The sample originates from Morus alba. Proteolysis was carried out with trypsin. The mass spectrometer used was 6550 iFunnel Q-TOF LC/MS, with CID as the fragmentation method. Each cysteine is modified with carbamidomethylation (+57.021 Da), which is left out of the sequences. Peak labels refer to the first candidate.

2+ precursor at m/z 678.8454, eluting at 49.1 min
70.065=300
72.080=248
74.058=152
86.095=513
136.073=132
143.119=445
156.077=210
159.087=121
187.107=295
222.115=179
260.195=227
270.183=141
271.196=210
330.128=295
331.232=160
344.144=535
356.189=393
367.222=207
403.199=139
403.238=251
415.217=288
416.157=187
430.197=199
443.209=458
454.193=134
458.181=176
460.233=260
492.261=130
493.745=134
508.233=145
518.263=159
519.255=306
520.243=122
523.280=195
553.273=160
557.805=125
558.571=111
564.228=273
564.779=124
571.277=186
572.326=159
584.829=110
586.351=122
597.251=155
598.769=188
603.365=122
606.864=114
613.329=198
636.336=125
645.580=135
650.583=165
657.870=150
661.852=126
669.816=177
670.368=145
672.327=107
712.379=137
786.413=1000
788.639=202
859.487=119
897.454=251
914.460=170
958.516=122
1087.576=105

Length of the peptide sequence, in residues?
It contains 12 residues.

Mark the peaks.
70.065 imm(P), 72.080 imm(V), 86.095 imm(L/I), 136.073 imm(Y), 156.077 y1, 330.128 int. DDV, 344.144 b3, 356.189 y3, 415.217 a4, 443.209 b4, 518.263 int. PGIYS, 519.255 y4, 553.273 b5-H2O, 564.779 y10²⁺, 571.277 b5, 786.413 y7, 897.454 y8-NH3, 914.460 y8

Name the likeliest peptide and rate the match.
{"LDDVQPGIYSIH": "high, 99%"}

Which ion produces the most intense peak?
m/z 786.413: y7, the last 7 residues (PGIYSIH), charge 1+.